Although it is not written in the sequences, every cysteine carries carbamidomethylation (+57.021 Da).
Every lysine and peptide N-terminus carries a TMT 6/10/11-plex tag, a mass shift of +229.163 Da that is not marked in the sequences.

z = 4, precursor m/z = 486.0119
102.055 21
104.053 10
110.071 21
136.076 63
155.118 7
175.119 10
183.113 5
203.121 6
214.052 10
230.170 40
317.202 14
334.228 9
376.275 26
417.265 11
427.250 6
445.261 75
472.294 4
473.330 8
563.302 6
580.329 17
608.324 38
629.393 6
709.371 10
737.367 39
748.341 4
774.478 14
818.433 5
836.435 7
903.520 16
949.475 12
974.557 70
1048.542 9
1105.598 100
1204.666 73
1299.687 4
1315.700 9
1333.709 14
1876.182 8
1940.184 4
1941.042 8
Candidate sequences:
  SQYEVMAEQNRK [99%]
Mods: only the fixed ones | Chemical formula: C77[13C]8H139N21[15N]2O26S | Calculated mass: 1940.0191 Da | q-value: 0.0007
Peak identities:
376.275 y1
774.478 y4
903.520 y5
974.557 y6
1105.598 y7
1204.666 y8
1333.709 y9
317.202 b1
445.261 b2
608.324 b3
737.367 b4
836.435 b5
629.393 y3-17
1315.700 y9-18
427.250 b2-18
417.265 a2
580.329 a3
709.371 a4
102.055 E immonium
104.053 M immonium
136.076 Y immonium
230.170 tag ion

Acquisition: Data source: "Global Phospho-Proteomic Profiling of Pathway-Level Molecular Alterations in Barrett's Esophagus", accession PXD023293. The sample was prepared from Homo sapiens. Sample conditions: material: esophageal biopsy; multiplexed: Barrett's esophagus, paired adjacent normal and non-Barrett's control biopsies. Enzyme used for proteolysis: trypsin. MS instrument: Q Exactive HF-X. These are deconvoluted peaks, so an ion of higher charge, the precursor included, can appear at its 1+ m/z.